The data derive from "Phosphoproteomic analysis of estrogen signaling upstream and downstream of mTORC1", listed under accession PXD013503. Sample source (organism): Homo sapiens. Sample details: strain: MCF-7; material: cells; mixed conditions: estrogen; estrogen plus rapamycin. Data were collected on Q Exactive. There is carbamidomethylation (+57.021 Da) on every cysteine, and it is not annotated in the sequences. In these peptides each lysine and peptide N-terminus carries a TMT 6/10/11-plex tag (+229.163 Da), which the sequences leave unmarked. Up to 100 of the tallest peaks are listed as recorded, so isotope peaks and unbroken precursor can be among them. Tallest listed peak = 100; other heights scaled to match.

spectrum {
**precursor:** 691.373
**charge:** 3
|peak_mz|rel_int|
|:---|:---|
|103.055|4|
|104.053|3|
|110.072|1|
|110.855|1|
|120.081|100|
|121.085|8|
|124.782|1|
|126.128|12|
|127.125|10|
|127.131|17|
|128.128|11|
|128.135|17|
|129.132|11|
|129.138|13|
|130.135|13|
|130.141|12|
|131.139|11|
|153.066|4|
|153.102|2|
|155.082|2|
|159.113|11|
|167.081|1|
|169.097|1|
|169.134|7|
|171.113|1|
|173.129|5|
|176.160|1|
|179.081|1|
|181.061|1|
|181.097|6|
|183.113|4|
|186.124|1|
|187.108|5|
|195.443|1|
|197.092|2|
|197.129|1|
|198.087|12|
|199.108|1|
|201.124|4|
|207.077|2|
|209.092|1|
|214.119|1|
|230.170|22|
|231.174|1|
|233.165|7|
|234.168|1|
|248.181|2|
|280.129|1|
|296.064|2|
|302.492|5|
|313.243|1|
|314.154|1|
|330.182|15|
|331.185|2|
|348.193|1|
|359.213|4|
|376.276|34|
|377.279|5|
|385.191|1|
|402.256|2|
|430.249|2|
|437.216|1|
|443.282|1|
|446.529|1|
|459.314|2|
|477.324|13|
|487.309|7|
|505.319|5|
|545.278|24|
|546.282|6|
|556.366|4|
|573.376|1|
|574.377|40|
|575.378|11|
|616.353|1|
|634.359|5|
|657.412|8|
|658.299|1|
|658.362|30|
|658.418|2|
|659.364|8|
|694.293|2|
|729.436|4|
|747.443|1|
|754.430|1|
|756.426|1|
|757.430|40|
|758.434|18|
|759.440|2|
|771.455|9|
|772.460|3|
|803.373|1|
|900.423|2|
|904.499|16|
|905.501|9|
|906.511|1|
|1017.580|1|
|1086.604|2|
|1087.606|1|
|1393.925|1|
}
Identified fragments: 376.276 [y1 +K]; 477.324 [y2 +T]; 574.377 [y3 +P]; 359.213 [b1 +E]; 430.249 [b2 +A]; 545.278 [b3 +D]; 658.362 [b4 +L]; 757.430 [b5 +V]; 904.499 [b6 +F]; 1017.580 [b7 +I]; 459.314 [y2-H2O]; 556.366 [y3-H2O]; 657.412 [y4-H3PO4]; 771.455 [y5-H3PO4]; 1086.604 [b8-H2O]; 402.256 [a2]; 729.436 [a5]; 159.113 [int. SV-CO]; 169.097 [int. SV-H2O]; 171.113 [int. PT-CO]; 173.129 [int. IS-CO]; 181.097 [int. PT-H2O]; 183.113 [int. IS-H2O]; 186.124 [int. VN-CO]; 187.108 [int. SV]; 199.108 [int. PT]; 201.124 [int. IS]; 214.119 [int. VN]; 296.064 [int. NT[+79.9663]]; 330.182 [int. FIS-H2O]; 348.193 [int. FIS]; 120.081 [imm(F)]; 230.170 [whole tag]; 126.128 [tag reporter]; 127.125 [tag reporter]; 127.131 [tag reporter]; 128.128 [tag reporter]; 128.135 [tag reporter]; 129.132 [tag reporter]; 129.138 [tag reporter]; 130.135 [tag reporter]; 130.141 [tag reporter]; 131.139 [tag reporter]; 121.085 [imm(F) iso1]; 231.174 [whole tag iso1]; 331.185 [int. FIS-H2O iso1]; 377.279 [y1 iso1]; 546.282 [b3 iso1]; 575.378 [y3 iso1]; 658.418 [y4-H3PO4 iso1]; 659.364 [b4 iso1]; 758.434 [b5 iso1]; 759.440 [b5 iso2]; 772.460 [y5-H3PO4 iso1]; 905.501 [b6 iso1]; 906.511 [b6 iso2]; 1087.606 [b8-H2O iso1]
Sequence: EADLVFISVNT[+79.9663]PTK
Confidence: highly likely
Intensity explained: 86% | Source protein: UDP-glucose 6-dehydrogenase (UGDH, O60701) | Residues: 81-94 | Precursor neutral mass: 2071.097 Da | Order not fixed by the main ion series: S8-T11